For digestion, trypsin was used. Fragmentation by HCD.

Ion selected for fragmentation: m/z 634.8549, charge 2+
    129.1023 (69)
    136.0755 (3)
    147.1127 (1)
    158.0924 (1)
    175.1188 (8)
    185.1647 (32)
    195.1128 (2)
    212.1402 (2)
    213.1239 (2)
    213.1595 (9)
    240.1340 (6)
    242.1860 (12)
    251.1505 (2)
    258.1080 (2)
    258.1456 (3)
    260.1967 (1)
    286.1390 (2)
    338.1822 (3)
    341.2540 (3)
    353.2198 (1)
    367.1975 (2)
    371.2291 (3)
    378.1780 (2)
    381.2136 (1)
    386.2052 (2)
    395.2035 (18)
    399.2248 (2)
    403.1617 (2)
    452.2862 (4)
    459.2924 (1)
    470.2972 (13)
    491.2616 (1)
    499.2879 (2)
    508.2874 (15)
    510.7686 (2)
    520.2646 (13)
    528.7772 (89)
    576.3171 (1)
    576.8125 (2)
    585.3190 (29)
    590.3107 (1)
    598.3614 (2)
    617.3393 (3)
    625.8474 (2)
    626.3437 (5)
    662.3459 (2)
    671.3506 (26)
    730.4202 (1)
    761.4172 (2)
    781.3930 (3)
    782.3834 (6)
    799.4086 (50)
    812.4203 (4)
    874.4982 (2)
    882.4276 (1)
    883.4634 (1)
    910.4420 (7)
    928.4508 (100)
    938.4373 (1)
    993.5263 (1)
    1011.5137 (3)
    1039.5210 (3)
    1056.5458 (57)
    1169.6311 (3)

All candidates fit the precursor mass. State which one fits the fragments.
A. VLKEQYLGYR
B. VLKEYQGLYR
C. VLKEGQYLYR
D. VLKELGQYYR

A.

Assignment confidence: secure, 99%
Peak labels: {"175.1188": "y1", "338.1822": "y2", "395.2035": "y3", "508.2874": "y4", "671.3506": "y5", "799.4086": "y6", "928.4508": "y7", "1056.5458": "y8", "528.7772": "y8^2+", "1169.6311": "y9", "585.3190": "y9^2+", "213.1595": "b2", "341.2540": "b3", "470.2972": "b4", "598.3614": "b5", "761.4172": "b6", "381.2136": "b6^2+", "874.4982": "b7", "158.0924": "y1-17", "378.1780": "y3-17", "491.2616": "y4-17", "782.3834": "y6-17", "910.4420": "y7-18", "1039.5210": "y8-17", "520.2646": "y8-17^2+", "576.3171": "y9-18^2+", "452.2862": "b4-18", "185.1647": "a2", "625.8474": "precursor-18^2+", "626.3437": "precursor-17^2+", "240.1340": "internal KE-18", "242.1860": "internal LK", "258.1080": "internal EQ", "258.1456": "internal KE", "353.2198": "internal LKE-18", "371.2291": "internal LKE", "386.2052": "internal KEQ", "499.2879": "internal LKEQ", "136.0755": "Imm-Y"}